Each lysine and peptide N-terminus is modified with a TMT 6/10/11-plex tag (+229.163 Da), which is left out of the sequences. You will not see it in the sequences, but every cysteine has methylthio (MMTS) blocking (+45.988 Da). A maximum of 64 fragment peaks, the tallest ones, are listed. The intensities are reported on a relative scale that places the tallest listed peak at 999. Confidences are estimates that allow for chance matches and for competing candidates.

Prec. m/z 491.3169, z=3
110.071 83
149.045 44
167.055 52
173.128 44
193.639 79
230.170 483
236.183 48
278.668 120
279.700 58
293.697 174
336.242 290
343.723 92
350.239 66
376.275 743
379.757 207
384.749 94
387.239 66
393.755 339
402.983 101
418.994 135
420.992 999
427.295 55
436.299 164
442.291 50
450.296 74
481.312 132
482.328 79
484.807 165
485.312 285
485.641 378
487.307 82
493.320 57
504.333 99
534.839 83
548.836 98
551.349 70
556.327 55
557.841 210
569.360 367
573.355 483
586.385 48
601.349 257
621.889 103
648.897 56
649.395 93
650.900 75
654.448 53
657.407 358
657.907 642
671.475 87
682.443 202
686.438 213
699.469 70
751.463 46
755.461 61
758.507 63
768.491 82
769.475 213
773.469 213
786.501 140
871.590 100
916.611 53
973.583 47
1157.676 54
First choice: RLSLSLS(-h2o)QK
Assignment confidence: 90%
Modifications: dehydration on S7
Monoisotopic mass: 1470.9288 Da
Precursor error: +0.1 ppm
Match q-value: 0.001
Source protein: Striated muscle-specific serine/threonine-protein kinase (Speg, Q62407)
Protein positions: 2411-2419
Protein's organism: Mus musculus
Measured neutral mass: 1470.929 Da
Interpreted peaks: 193.64: b1^2+, 230.17: tag ion, 278.67: y3-NH3^2+, 293.70: b3^2+, 343.72: y4^2+, 350.24: b4^2+, 376.28: y1, 384.75: b5-H2O^2+, 387.24: y5^2+, 393.76: b5^2+, 450.30: b6^2+, 482.33: b2-NH3, 484.81: b7^2+, 485.31: parent-H2O^3+, 485.64: parent-NH3^3+, 504.33: y2, 534.84: y8-H2O^2+, 548.84: b8^2+, 556.33: y3-NH3, 569.36: b3-NH3, 573.36: y3, 586.39: b3, 671.48: a4, 682.44: b4-NH3, 686.44: y4, 699.47: b4, 755.46: y5-H2O, 758.51: a5, 768.49: b5-H2O, 769.48: b5-NH3, 773.47: y5, 786.50: b5, 973.58: y7

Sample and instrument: The biological material was derived from Mus musculus. Sample conditions: strain: C57BL/6J; material: quadriceps muscle; extract: TiO2 phosphopeptide enrichment (acetyl-lysine flow-through); sex: female; mixed groups: young, aged, aged + Corylin, pooled reference. Digestion was done with trypsin. Mass spectrometer used: Orbitrap Fusion Lumos.